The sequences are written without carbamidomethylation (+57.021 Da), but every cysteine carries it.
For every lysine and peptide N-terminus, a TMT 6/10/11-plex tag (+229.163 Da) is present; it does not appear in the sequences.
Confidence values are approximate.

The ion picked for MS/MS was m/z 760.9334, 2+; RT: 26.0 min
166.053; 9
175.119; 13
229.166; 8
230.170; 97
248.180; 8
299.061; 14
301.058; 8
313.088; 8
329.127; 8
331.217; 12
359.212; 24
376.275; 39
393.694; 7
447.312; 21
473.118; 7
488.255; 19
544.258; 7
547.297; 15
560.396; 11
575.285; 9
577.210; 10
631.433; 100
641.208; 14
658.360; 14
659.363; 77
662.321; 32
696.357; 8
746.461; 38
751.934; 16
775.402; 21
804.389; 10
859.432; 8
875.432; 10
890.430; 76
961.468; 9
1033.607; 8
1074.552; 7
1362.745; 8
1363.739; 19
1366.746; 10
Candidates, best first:
1) EESSIN(+0.98)ALAK | 99%
Error: +1.5 ppm
Matched intensity: 64%
Cleavages seen: 9 of 9
Source protein: HEAT repeat domain-containing protein (DQK91_12870, A0A6P1ZFV3)
Residues: 185-194
Precursor neutral mass: 1519.852 Da
Order taken from the database: none
Matched peaks: y1 = 376.275; y2 = 447.312; y3 = 560.396; y4 = 631.433; y5 = 746.461; y8 = 1033.607; b1 = 359.212; b2 = 488.255; b3 = 575.285; b4 = 662.321; b5 = 775.402; b6 = 890.430; b7 = 961.468; b8 = 1074.552; a1 = 331.217; a3 = 547.297; intact tag = 230.170

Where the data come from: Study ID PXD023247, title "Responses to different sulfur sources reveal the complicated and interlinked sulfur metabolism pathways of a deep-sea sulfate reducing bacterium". Sample from Oceanidesulfovibrio marinus. Conditions of this sample: run type: fraction series; strain: CS1; material: cells. Digested with trypsin. Mass spectrometer: Q Exactive Plus. Fragmentation method: HCD.